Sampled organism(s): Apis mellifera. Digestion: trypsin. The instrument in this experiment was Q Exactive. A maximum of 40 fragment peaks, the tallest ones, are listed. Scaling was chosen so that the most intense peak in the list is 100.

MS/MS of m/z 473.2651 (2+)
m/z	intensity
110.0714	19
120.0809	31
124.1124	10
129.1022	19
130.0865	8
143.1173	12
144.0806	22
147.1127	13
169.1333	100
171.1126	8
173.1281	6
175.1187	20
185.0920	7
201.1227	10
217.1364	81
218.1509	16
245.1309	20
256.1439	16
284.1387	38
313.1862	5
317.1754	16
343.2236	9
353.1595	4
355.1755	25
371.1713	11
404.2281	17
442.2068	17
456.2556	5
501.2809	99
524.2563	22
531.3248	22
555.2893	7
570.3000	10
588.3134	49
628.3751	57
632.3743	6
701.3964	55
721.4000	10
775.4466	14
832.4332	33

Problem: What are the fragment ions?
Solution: {"147.1127": "y1", "218.1509": "y2", "404.2281": "y3", "501.2809": "y4", "588.3134": "y5", "701.3964": "y6", "832.4332": "y7", "245.1309": "b2", "129.1022": "y1-H2O", "130.0865": "y1-NH3", "201.1227": "y2-NH3", "570.3000": "y5-H2O", "217.1364": "a2", "185.0920": "internal-SP", "256.1439": "internal-PW-CO", "284.1387": "internal-PW", "353.1595": "internal-SPW-H2O", "355.1755": "internal-PWA", "371.1713": "internal-SPW", "442.2068": "internal-SPWA"}

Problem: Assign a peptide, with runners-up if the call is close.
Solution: IMISPWAK
Confidence in the match: firm, 99%
Lower-ranked matches: nothing close

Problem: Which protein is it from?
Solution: Acetyltransferase component of pyruvate dehydrogenase complex (LOC100576646, A0A7M7MQF4), residues 212 to 219.